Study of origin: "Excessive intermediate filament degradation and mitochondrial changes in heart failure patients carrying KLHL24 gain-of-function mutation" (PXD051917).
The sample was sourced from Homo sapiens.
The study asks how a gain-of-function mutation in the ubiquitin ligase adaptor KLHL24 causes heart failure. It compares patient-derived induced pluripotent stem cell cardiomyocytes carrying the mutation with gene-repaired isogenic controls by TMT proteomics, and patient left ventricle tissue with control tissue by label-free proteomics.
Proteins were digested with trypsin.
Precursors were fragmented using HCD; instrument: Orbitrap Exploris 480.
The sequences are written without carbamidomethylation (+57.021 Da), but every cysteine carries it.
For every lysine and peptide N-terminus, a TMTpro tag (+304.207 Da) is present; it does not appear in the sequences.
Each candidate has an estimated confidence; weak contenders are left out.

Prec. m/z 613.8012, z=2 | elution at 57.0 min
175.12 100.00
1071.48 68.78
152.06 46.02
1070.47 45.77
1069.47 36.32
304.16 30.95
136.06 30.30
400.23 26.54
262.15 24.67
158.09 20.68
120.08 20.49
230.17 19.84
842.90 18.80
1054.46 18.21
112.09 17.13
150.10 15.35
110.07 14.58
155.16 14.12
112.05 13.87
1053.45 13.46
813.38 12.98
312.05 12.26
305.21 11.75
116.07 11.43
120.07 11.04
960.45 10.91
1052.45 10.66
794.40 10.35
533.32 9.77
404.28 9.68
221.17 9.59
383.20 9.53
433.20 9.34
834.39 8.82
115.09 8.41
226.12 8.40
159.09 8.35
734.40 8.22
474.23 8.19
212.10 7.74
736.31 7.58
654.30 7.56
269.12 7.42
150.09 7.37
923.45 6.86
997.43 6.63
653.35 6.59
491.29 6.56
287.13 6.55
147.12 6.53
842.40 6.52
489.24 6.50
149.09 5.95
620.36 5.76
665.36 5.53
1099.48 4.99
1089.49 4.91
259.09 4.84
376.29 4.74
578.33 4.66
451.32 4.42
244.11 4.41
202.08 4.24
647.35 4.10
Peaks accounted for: 175.12 y1, 304.16 y2, 158.09 y1-NH3, 112.09 immonium R-NH3, 305.21 intact tag, 794.40 b4, 433.20 y3, 159.09 immonium W, 736.31 y6, 923.45 b5, 491.29 b1, 287.13 y2-NH3, 665.36 b3, 578.33 b2, 647.35 b3-H2O
Rank 1: WSSEEER, 99%
Elemental formula: C46[13C]7H80N12[15N]2O19
Calculated mass: 1225.5900 Da
Neutral mass: 1225.588 Da
Order taken from the database: none